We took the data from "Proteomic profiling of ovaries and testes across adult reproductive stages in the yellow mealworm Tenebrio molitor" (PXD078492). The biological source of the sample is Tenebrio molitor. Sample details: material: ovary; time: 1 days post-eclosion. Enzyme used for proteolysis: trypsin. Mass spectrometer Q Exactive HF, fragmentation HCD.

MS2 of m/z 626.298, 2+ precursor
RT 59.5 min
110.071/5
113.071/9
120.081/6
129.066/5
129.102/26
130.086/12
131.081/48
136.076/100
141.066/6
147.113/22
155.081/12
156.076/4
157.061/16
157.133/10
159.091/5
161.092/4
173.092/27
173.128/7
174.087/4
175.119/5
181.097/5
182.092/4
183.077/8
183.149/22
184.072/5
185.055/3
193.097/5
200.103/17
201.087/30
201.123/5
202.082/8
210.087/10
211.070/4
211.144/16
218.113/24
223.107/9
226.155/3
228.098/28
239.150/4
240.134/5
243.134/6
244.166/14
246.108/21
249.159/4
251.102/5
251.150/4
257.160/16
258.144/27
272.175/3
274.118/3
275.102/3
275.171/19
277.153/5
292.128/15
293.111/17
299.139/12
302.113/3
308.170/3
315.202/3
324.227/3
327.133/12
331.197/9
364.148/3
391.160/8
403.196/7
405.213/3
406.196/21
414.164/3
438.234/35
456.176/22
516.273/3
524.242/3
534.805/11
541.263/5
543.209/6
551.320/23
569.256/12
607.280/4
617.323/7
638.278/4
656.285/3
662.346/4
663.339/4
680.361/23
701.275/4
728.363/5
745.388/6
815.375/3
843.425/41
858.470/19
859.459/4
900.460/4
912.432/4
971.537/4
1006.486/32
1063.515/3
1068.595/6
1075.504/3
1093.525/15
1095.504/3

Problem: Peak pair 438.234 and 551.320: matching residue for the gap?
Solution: It works out to 113.086, which fits leucine or isoleucine (L/I) (residue mass 113.084).

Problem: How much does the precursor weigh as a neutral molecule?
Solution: 1250.581 Da, obtained as 2 × (m/z − 1.00728).

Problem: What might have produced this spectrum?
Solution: [Carbamidomethyl]-TSYYELYQK
Chance of being right: 0.85
Alternative assignments: other 0.15

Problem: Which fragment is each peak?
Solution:
immonium Y: 136.076
a1: 131.081
y6: 843.425
y3: 438.234
y7: 1006.486
b2-H2O: 228.098
y2-NH3: 258.144
y1-H2O: 129.102
a2: 218.113
y5: 680.361
y4: 551.320
int YYE: 456.176
y1: 147.113
int YEL: 406.196
b2: 246.108
y2: 275.171
int YE: 293.111
y2-H2O: 257.160
int YQ: 292.128
y8: 1093.525
int YY: 327.133
int YY-CO: 299.139
int YYEL: 569.256
y1-NH3: 130.086
int SY-CO: 223.107
b3-H2O: 391.160
int EL: 243.134
int SYYE: 543.209
int LY: 277.153
int SY: 251.102
b5: 701.275
y5-H2O: 662.346
y5-NH3: 663.339
int LY-CO: 249.159
int SYY: 414.164
int LYQ: 405.213
int YE-H2O: 275.102
y8-H2O: 1075.504

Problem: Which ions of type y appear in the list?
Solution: y1, y2, y3, y4, y5, y6, y7 and y8.

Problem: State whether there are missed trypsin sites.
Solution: No, none.

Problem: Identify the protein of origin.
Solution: Hexamerin 2 (Q95PI7), residues 574 to 582; the same sequence is also encoded elsewhere (other genes: 2).

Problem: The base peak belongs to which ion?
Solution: It is immonium Y at m/z 136.076: the immonium ion of tyrosine.